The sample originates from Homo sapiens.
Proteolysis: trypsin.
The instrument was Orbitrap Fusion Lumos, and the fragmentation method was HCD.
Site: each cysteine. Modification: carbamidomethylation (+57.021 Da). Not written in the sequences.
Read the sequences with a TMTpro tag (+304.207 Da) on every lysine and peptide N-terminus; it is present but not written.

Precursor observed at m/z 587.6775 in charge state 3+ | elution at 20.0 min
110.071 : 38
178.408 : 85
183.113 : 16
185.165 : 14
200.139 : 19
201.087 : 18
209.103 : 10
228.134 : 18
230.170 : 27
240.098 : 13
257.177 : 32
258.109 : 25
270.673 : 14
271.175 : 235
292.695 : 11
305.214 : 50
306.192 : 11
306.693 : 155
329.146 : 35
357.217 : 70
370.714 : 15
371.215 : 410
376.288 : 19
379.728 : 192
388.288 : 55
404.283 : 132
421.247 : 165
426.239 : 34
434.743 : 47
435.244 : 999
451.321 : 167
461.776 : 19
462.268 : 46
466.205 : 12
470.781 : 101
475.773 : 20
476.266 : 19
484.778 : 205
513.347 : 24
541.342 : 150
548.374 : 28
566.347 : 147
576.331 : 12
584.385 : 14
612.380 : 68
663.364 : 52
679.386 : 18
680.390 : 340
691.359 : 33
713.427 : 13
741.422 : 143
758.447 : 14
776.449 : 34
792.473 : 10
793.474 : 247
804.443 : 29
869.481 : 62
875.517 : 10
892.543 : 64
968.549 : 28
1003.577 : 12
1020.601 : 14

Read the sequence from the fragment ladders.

Neutral precursor mass: 1760.011 Da, from m/z 587.6775 at charge 3+.

Starting from water plus a proton (19.018), the y series reads from the C-terminus:
y1 451.321: +432.303 = K(+304.21)
y2 566.347: +115.026 = D
y3 680.390: +114.043 = N
y4 793.474: +113.084 = L/I
y5 892.543: +99.069 = V
y6 1020.601: +128.058 = Q
Going from the last y ion to the whole peptide (MH+): 740.42 = a gap (residues unknown)

With a proton (1.007) as the starting point, the b ladder from the N-terminus reads:
b1 404.283: +403.276 = V with the terminal +304.21
b2 541.342: +137.059 = H
b3 612.380: +71.038 = A
b4 741.422: +129.042 = E
b5 869.481: +128.059 = Q
b6 968.549: +99.068 = V

The peptide comes out as VHAEQVLNDK, calculated mass 1760.008 Da. Caveat: nothing in these steps tells L from I.

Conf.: 0.99
Fragment assignments:
435.244  b5++
371.215  b4++
680.390  y3
793.474  y4
271.175  b2++
484.778  b6++
451.321  y1
306.693  b3++
541.342  b2
566.347  y2
741.422  b4
404.283  b1
612.380  b3
892.543  y5
869.481  b5
663.364  y3-NH3
305.214  intact tag
110.071  imm. H
329.146  AEQ internal
776.449  y4-NH3
426.239  b5-H2O++
968.549  b6
258.109  EQ internal
513.347  a2
475.773  b6-H2O++
200.139  QV-CO internal
376.288  a1
476.266  b6-NH3++
228.134  QV internal
201.087  AE internal
1020.601  y6
584.385  a3
240.098  EQ-H2O internal
713.427  a4
466.205  HAEQ internal
1003.577  y6-NH3
209.103  HA internal
875.517  y5-NH3